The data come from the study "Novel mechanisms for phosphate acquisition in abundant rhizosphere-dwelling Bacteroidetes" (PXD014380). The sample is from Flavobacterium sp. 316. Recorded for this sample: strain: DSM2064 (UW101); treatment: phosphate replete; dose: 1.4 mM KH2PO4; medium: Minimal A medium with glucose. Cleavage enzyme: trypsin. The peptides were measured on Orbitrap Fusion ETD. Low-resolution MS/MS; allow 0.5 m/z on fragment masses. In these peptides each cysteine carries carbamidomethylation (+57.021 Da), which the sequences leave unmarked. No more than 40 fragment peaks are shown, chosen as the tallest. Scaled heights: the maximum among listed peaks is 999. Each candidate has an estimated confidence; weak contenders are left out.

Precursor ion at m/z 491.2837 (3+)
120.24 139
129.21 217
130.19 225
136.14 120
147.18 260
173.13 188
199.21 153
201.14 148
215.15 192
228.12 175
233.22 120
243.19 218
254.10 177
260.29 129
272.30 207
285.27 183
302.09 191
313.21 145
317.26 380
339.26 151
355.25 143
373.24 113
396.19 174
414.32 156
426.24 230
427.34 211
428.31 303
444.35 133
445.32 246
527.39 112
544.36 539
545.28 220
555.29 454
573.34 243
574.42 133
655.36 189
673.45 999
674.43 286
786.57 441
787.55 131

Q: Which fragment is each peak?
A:
mz,ion
147.18,y1
243.19,y2-NH3
260.29,y2
272.30,b3
317.26,y3
355.25,b4-H2O
373.24,b4
426.24,b5-H2O
428.31,y4-NH3
444.35,b5
445.32,y4
527.39,y5-NH3
544.36,y5
545.28,y5 iso1
555.29,b6-H2O
573.34,b6
673.45,y6
674.43,y6 iso1
786.57,y7
787.55,y7 iso1

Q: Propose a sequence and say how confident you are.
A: {"TGLTAEIIEVQGIK": "99%"}

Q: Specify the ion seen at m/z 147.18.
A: m/z 147.18 is identified as y1, representing the last residue (K), charge 1+.

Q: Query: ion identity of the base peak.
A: m/z 673.45, ion y6, the last 6 residues (EVQGIK), charge 1+.

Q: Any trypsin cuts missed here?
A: None were missed.